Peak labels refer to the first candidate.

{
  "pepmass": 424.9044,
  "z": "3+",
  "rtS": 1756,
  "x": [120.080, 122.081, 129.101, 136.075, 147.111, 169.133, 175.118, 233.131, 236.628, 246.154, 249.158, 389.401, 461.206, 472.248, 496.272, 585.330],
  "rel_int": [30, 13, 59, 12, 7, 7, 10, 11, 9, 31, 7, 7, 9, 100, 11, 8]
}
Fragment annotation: y1 at 175.118, a2 at 233.131, y4²⁺ at 236.628, y2 at 246.154, b4 at 461.206, y4 at 472.248, b5-CH4SO at 496.272, y5 at 585.330
Likeliest peptide: M[Oxidation]LEAVKIPEAR [confident]
Calculated mass: 1271.6908 Da
Matched intensity: 57%
Bonds covered: 5 of 10
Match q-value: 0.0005
Source protein: Oligopeptide ABC transporter, ATP-binding protein (VC_1094, Q9KT11)
Species: Vibrio cholerae
Residues whose order the peaks leave open: M1-A4, V5-K6, P8-E9

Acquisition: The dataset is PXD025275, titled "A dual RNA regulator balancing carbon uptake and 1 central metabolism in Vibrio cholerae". Sample from Vibrio cholerae O1 biovar El Tor str. N16961. Experimental condition: material: cell lysate immunoprecipitate; genotype: wild type with SPA-tagged vcdP over-expression plasmid; treatment: anti-FLAG pull-down; medium: LB; time: mid-log phase. Enzyme: trypsin. Which instrument and fragmentation? Q Exactive Plus and HCD.